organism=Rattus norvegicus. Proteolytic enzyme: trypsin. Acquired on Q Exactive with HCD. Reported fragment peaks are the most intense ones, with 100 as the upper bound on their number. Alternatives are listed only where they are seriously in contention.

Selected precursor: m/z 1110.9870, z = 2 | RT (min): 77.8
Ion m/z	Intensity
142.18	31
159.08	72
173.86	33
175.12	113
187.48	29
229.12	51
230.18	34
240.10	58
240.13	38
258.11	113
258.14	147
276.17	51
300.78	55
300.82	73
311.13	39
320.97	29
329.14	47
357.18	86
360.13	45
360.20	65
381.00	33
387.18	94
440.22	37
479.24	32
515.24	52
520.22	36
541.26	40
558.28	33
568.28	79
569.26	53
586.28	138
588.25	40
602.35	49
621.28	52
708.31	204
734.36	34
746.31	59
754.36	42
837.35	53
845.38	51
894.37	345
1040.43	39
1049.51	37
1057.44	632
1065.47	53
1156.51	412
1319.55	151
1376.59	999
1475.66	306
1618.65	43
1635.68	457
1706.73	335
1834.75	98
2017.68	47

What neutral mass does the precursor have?
2219.959 Da; that is (m/z − 1.00728) times 2.

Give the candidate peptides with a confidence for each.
{"SAVEQAC[+57.0215]VGYVYGESTC[+57.0215]GQR": "99%"}

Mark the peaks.
159.08,b2+
175.12,y1+
229.12,internal VE
240.10,internal EQ-H2O
240.13,b3-H2O+
258.11,internal EQ
258.14,b3+
311.13,internal EQA-H2O
329.14,internal EQA
357.18,internal VEQ
360.13,internal QAC[+57.0215]
360.20,y3+
387.18,b4+
515.24,b5+
520.22,y4+
558.28,a6+
568.28,b6-H2O+
569.26,b6-NH3+
586.28,b6+
621.28,y5+
708.31,y6+
746.31,b7+
837.35,y7+
845.38,b8+
894.37,y8+
1057.44,y9+
1065.47,b10+
1156.51,y10+
1319.55,y11+
1376.59,y12+
1475.66,y13+
1618.65,y14-NH3+
1635.68,y14+
1706.73,y15+

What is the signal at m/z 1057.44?
The signal at m/z 1057.44 corresponds to y9+, namely the last 9 residues (YGESTCGQR), charge 1+.

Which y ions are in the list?
y1, y3, y4, y5, y6, y7, y8, y9, y10, y11, y12, y13, y14 and y15.